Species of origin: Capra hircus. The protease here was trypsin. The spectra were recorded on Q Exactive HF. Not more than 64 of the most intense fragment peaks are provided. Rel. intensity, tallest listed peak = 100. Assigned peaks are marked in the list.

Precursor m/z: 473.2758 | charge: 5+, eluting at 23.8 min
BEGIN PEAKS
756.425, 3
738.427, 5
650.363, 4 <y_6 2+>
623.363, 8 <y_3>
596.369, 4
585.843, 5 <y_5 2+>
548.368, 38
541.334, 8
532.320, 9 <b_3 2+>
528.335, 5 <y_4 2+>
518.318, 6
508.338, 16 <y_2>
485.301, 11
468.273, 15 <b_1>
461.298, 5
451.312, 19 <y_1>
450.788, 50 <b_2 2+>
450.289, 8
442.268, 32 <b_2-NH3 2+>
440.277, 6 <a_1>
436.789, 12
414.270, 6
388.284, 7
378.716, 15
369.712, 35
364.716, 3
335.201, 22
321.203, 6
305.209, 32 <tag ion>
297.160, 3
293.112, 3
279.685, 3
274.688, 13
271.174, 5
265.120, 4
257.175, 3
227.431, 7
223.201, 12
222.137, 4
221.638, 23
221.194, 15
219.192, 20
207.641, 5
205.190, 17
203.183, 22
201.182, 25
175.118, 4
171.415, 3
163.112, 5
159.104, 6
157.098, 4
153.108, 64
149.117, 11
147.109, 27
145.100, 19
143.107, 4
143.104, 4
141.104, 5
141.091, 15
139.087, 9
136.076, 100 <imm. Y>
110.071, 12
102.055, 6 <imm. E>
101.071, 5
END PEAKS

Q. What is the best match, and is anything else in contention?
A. [iTRAQ8plex]-YK[iTRAQ8plex]YEDK[iTRAQ8plex]DGK[iTRAQ8plex] 0.99

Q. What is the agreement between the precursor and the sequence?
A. Taking 473.2796 as the calculated m/z, the error equals -8.0 ppm.

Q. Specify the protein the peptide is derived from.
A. NADP-dependent oxidoreductase domain-containing protein (LOC106503221, A0A452FEU7), residues 241 to 249; the same sequence is also encoded elsewhere (other genes: 2).